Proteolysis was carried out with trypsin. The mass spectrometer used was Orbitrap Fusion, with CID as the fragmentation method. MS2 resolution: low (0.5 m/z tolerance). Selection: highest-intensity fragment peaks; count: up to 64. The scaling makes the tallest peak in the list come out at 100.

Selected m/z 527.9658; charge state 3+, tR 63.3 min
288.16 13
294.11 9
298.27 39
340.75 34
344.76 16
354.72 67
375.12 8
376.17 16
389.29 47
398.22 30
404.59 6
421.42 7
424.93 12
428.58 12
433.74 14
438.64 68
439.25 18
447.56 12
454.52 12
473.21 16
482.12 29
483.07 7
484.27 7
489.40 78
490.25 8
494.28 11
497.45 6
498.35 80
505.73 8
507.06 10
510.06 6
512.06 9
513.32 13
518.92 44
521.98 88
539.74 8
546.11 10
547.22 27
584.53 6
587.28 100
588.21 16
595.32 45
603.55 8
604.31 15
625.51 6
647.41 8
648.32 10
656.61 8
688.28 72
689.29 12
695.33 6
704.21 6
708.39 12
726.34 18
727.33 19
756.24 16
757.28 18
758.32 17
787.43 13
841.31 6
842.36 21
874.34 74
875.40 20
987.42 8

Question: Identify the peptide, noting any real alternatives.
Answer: [TMT6plex]-DHLISVTPDSIR 99%

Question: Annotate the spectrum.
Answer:
288.16: y2
294.11: y5^2
298.27: b3^2
344.76: y6^2
354.72: b4^2
375.12: y3
398.22: b5^2
438.64: b6-H2O^2
447.56: b6^2
473.21: y4-NH3
482.12: b2
483.07: b2 M+1
489.40: b7-H2O^2
494.28: y9^2
498.35: b7^2
521.98: parent-H2O^3
547.22: b8^2
587.28: y5
588.21: y5 M+1
595.32: b3
604.31: b9^2
648.32: b10^2
688.28: y6
689.29: y6 M+1
695.33: b11-H2O^2
704.21: b11^2
708.39: b4
787.43: y7
874.34: y8
875.40: y8 M+1
987.42: y9

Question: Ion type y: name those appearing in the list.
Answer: y2, y3, y5, y6, y7, y8 and y9.